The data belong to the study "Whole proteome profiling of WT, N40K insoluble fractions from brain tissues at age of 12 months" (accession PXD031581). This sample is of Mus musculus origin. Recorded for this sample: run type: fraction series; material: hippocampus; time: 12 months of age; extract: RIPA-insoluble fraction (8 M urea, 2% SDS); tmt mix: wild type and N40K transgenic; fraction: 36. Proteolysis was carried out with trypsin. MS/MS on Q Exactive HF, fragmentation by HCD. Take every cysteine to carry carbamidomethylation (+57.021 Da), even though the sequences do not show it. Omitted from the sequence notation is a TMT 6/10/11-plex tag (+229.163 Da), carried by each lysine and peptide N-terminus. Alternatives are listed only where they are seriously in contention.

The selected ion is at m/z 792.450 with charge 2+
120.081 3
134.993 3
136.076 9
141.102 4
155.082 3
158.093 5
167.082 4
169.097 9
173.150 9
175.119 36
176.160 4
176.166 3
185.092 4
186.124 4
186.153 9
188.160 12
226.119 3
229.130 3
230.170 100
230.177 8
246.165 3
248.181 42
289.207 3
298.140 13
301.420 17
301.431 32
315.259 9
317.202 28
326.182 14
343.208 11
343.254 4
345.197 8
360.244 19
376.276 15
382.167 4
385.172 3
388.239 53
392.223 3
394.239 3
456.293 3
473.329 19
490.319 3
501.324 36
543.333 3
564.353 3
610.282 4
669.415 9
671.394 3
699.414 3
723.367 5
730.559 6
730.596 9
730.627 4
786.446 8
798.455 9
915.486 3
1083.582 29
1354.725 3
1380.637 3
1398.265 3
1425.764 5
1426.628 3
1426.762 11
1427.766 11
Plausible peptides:
1. SALPAQ[+0.9840]SAATLPAR	0.99
PTMs: deamidation on Q6; Theoretical neutral mass: 1582.8882 Da; Intensity explained: 59%; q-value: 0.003; Source protein: Spectrin beta chain, non-erythrocytic 1 (Sptbn1, Q62261); Location: 2177-2190; Protein's organism: Mus musculus; Measured neutral mass: 1582.885 Da
Fragment assignments:
141.102,PA-CO internal
158.093,y1-NH3
169.097,PA internal
175.119,y1
229.130,y2-NH3
230.170,cleaved tag
289.207,a1
298.140,PAQ[+0.9840] internal
317.202,b1
326.182,y3-NH3
343.208,y3
360.244,a2
385.172,PAQ[+0.9840]S internal
388.239,b2
456.293,y4
473.329,a3
501.324,b3
669.415,b5
699.414,y7
786.446,y8
798.455,b6
915.486,y9
1083.582,y11